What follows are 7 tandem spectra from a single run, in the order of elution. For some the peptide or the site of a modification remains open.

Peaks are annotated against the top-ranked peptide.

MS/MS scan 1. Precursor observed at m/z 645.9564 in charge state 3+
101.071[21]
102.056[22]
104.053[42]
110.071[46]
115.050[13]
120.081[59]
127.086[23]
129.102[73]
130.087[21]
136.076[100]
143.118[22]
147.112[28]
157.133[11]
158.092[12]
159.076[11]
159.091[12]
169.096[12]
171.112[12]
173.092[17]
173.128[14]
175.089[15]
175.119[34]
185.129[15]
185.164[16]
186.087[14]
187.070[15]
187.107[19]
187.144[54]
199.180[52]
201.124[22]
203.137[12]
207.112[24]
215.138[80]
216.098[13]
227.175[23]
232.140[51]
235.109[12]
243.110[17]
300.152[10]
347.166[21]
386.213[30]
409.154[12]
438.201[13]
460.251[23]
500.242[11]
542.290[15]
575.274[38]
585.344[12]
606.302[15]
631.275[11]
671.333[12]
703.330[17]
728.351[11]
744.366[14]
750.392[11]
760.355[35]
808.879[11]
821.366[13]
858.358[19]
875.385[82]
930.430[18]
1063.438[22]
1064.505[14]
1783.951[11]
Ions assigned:
175.119 y(1) +R
232.140 y(2) +G
347.166 y(3) +D
460.251 y(4) +L
575.274 y(5) +D
703.330 y(6) +Q
760.355 y(7) +G
875.385 y(8) +N(deam)
438.201 y(8)(2+)
1063.438 y(10) +GM
631.275 b(5)
744.366 b(6) +I
930.430 b(8) +EG
158.092 y(1)-NH3
858.358 y(8)-NH3
175.089 a(2)
300.152 int(DAI)
542.290 int(K(gg)DAI)
101.071 Q immonium
102.056 E immonium
104.053 M immonium
Shortlist:
#1 AMK(gg)DAIEGMN(deam)GQDLDGR, very likely, 90%

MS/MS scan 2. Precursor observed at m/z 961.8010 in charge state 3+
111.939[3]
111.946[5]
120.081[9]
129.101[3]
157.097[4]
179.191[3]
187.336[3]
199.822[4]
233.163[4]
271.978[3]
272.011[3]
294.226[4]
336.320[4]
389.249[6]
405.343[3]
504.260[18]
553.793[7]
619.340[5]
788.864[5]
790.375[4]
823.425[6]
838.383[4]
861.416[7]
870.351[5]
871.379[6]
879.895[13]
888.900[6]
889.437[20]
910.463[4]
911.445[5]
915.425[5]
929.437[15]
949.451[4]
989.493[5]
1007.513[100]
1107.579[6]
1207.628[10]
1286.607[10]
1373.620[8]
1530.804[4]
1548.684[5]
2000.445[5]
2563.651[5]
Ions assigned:
389.249 y(2) +K(gg)K
619.340 y(4) +TE
823.425 y(6) +GF
910.463 y(7) +S
1007.513 y(8) +P
504.260 y(8)(2+)
553.793 y(9)(2+) +V
1207.628 y(10) +T
790.375 b(6)
889.437 b(7) +V
1286.607 b(11)
1373.620 b(12) +S
838.383 b(16)(2+)
888.900 b(17)(2+) +T
129.101 y(1)-H2O
989.493 y(8)-H2O
879.895 b(17)-H2O(2+)
929.437 b(18)-H2O(2+)
233.163 a(2)
120.081 F immonium
Shortlist:
#1 FLDEERVPNDASSSGATVPSGFTEK(gg)K as its M+1 isotope, very likely, 90%
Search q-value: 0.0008

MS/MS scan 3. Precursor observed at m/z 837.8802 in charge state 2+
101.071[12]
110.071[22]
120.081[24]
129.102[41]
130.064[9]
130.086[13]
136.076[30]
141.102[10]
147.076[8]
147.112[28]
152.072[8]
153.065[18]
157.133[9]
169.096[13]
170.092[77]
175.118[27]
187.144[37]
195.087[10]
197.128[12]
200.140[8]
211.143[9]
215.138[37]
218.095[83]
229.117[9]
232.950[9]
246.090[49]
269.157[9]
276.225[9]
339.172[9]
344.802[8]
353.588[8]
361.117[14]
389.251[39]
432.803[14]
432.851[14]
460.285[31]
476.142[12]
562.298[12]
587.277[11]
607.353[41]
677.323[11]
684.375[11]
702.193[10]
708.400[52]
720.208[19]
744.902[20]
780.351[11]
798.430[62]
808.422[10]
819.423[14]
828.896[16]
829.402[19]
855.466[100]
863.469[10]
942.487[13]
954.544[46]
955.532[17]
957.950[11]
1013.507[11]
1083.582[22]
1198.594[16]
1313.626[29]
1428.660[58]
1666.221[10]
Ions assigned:
147.112 y(1) +K
389.251 y(2) +K(gg)
460.285 y(3) +A
607.353 y(4) +F
708.400 y(5) +T
855.466 y(6) +F
954.544 y(7) +V
1083.582 y(8) +E
1198.594 y(9) +D
1313.626 y(10) +D
1428.660 y(11) +D
780.351 y(12)(2+) +M
246.090 b(2) +NM
361.117 b(3) +D
476.142 b(4) +D
720.208 b(6) +DE
129.102 y(1)-H2O
130.086 y(1)-NH3
702.193 b(6)-H2O
218.095 a(2)
229.117 int(EV)
562.298 int(TFAK(gg))
120.081 F immonium
Shortlist:
#1 NMDDDEVFTFAK(gg)K as its M+1 isotope, near certain, 99%
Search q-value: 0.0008

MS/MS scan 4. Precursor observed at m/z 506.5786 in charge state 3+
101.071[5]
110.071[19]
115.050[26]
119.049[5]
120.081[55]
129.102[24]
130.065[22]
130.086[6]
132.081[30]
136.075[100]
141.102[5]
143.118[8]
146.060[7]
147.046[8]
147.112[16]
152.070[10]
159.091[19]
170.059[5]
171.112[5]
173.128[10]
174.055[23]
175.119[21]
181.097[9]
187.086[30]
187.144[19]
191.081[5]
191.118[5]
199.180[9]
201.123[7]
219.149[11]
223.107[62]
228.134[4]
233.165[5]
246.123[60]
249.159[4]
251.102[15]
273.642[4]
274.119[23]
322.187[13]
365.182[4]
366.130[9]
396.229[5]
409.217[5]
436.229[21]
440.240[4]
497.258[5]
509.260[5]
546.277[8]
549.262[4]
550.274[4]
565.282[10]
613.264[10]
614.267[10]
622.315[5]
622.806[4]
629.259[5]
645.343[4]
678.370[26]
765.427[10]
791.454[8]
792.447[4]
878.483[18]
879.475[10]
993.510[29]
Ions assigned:
175.119 y(1) +R
322.187 y(2) +F
436.229 y(3) +N
678.370 y(4) +K(gg)
791.454 y(5) +L
396.229 y(5)(2+)
878.483 y(6) +S
993.510 y(7) +D
497.258 y(7)(2+)
274.119 b(2) +SW
246.123 a(2)
173.128 int(SL-CO)
201.123 int(SL)
223.107 int(SY-CO)
251.102 int(SY)
366.130 int(SYD)
120.081 F immonium
136.075 Y immonium
159.091 W immonium
Shortlist:
#1 SWSYDSLK(gg)NFR as its M+1 isotope, near certain, 98%
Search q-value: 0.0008

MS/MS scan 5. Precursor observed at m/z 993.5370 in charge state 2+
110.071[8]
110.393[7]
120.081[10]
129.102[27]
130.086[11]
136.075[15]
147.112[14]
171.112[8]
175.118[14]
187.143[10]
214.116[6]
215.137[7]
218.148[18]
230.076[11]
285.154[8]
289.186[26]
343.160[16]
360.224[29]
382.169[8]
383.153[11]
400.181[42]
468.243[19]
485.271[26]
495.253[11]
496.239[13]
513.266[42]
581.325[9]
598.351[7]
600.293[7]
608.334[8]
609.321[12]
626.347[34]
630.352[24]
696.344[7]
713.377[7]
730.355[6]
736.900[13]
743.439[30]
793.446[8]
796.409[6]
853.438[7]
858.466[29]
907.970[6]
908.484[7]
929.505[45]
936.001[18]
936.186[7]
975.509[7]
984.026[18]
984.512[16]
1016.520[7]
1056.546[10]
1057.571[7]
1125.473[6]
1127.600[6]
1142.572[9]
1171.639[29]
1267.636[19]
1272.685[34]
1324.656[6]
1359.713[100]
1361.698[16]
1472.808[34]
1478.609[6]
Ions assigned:
147.112 y(1) +K
218.148 y(2) +A
289.186 y(3) +A
360.224 y(4) +A
630.352 y(7) +GNV
743.439 y(8) +L
858.466 y(9) +D
929.505 y(10) +A
1171.639 y(11) +K(gg)
1272.685 y(12) +T
1359.713 y(13) +S
1472.808 y(14) +L
736.900 y(14)(2+)
793.446 y(15)(2+) +L
907.970 y(17)(2+) +ND
171.112 b(2) +GL
285.154 b(3) +N
400.181 b(4) +D
513.266 b(5) +L
626.347 b(6) +L
713.377 b(7) +S
1127.600 b(10) +TK(gg)A
129.102 y(1)-H2O
130.086 y(1)-NH3
382.169 b(4)-H2O
383.153 b(4)-NH3
495.253 b(5)-H2O
496.239 b(5)-NH3
608.334 b(6)-H2O
609.321 b(6)-NH3
696.344 b(7)-NH3
796.409 b(8)-H2O
485.271 a(5)
598.351 a(6)
984.026 precursor-H2O(2+)
984.512 precursor-NH3(2+)
214.116 int(NV)
230.076 int(ND)
343.160 int(LND)
Shortlist:
#1 GLNDLLSTK(gg)ADLGNVAAAK as its M+1 isotope, near certain, 99%
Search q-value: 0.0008

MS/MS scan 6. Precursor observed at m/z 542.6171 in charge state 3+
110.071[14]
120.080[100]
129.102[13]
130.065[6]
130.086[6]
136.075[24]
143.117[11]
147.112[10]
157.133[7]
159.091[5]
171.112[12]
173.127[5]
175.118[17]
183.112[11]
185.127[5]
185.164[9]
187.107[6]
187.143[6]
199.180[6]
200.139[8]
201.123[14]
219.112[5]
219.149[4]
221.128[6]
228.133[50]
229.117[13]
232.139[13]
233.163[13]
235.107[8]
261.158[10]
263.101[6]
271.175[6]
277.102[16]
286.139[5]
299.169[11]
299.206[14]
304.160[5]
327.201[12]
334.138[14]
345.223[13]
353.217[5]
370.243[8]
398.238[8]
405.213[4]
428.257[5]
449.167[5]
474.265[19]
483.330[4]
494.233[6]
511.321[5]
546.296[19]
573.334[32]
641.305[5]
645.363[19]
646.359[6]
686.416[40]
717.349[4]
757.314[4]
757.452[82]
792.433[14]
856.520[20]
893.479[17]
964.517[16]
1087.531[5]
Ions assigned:
175.118 y(1) +R
304.160 y(2) +E
546.296 y(3) +K(gg)
645.363 y(4) +V
792.433 y(5) +F
893.479 y(6) +T
964.517 y(7) +A
229.117 b(2) +LD
717.349 b(12)-NH3(2+)
201.123 a(2)
286.139 int(ADV)
334.138 int(DFA)
449.167 int(DFAD)
120.080 F immonium
Shortlist:
#1 LDFADVATFVK(gg)ER as its M+1 isotope, near certain, 99%
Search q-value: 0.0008

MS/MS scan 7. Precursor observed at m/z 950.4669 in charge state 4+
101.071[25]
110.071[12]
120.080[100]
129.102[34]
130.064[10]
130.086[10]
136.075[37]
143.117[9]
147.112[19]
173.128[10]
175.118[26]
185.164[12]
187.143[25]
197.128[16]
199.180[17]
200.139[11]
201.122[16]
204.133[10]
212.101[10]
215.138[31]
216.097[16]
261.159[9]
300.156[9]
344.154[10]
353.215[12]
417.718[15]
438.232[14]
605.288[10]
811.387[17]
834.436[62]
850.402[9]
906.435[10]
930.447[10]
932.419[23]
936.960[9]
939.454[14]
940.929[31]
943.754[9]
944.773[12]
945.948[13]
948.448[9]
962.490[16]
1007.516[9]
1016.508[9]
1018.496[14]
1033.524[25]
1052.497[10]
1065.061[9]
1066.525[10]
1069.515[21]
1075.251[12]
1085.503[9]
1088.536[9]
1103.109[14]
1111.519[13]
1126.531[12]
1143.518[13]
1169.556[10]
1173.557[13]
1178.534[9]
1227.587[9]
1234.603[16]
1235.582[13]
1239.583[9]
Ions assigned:
147.112 y(1) +K
204.133 y(2) +G
438.232 y(4) +AY
834.436 y(8)
417.718 y(8)(2+)
962.490 y(9) +Q
1033.524 y(10) +A
216.097 b(2) +SQ
344.154 b(3) +Q
948.448 b(16)(2+)
1069.515 b(18)(2+) +EL
1235.582 b(21)(2+) +MSN
129.102 y(1)-H2O
130.086 y(1)-NH3
1016.508 y(10)-NH3
939.454 b(16)-H2O(2+)
1126.531 b(19)-NH3(2+)
1169.556 b(20)-H2O(2+)
197.128 int(PV)
300.156 int(DAL)
101.071 Q immonium
110.071 H immonium
120.080 F immonium
136.075 Y immonium
Shortlist:
#1 SQQPVYLK(gg)GEVVSNHDELMSNFFAQPDALAYGK as its M+2 isotope, likely, 80%
#2 SQQPVYLK(gg)GEVVSNHDELMSN(deam)FFAQPDALAYGK as its M+1 isotope, long shot, 5%
A deamidated peptide is hard to tell from a heavier isotope of the unmodified one.

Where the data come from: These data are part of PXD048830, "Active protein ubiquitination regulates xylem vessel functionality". Sample origin: Arabidopsis thaliana. Arabidopsis seedlings carrying inducible VND7-VP16-GR, vector control, and seiv6 or seiv9 suppressor mutants were treated with dexamethasone or DMSO for 6 h. Ubiquitinated peptides were enriched and profiled to see how VND7 induction changes ubiquitination and how seiv mutations disturb it. Conditions of this sample: material: seedling; treatment: dexamethasone (DEX); dose: 10 uM; time: 6 h; medium: Murashige and Skoog medium; extract: ubiquitin remnant (K-ε-GG) peptide immunoprecipitation. Proteolytic enzyme: trypsin. Instrument = Q Exactive Plus; fragmentation = HCD.